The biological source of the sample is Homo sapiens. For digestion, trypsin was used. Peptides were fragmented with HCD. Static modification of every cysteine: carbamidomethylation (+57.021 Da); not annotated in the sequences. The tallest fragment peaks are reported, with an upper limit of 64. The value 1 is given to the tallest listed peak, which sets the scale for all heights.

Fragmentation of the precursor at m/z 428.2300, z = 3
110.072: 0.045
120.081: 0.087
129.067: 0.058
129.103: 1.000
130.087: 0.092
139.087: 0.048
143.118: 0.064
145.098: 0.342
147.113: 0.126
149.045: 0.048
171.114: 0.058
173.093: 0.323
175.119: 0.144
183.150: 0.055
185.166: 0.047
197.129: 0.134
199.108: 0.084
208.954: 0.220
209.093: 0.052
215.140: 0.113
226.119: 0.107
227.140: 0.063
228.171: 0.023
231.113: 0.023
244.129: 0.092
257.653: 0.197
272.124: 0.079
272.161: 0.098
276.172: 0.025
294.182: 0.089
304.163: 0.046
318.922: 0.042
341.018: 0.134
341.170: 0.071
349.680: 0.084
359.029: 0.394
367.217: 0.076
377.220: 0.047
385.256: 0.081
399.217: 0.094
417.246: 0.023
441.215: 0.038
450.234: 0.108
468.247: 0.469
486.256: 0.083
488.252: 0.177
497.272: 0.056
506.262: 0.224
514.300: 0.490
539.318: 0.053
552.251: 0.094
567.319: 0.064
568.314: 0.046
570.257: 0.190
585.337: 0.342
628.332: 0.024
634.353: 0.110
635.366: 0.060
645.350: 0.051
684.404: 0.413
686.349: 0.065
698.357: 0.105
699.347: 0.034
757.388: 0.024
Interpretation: EIKDVKEM(ox)FK
Reliability: 0.99
Modifications: oxidation on M8; Formula: C57H95N13O18S; Theoretical neutral mass: 1281.6639 Da; Error: +3.3 ppm; Protein: Disabled homolog 2 (DAB2, P98082); Residues: 647-656; Taxon: Homo sapiens; Observed mass: 1281.668 Da; Order not shown by the fragments: E1-D4
Marked peaks: {"120.081": "imm. F", "129.103": "y1-H2O", "130.087": "y1-NH3", "147.113": "y1", "215.140": "a2", "276.172": "y2-H2O", "294.182": "y2", "341.170": "y5-NH3²⁺", "349.680": "y5²⁺", "367.217": "y6-CH4SO²⁺", "377.220": "y3-CH4SO", "399.217": "y6²⁺", "441.215": "y3", "468.247": "b4-H2O", "486.256": "b4", "506.262": "y4-CH4SO", "552.251": "y4-H2O", "567.319": "b5-H2O", "568.314": "y9-H2O²⁺", "570.257": "y4", "634.353": "y5-CH4SO", "698.357": "y5"}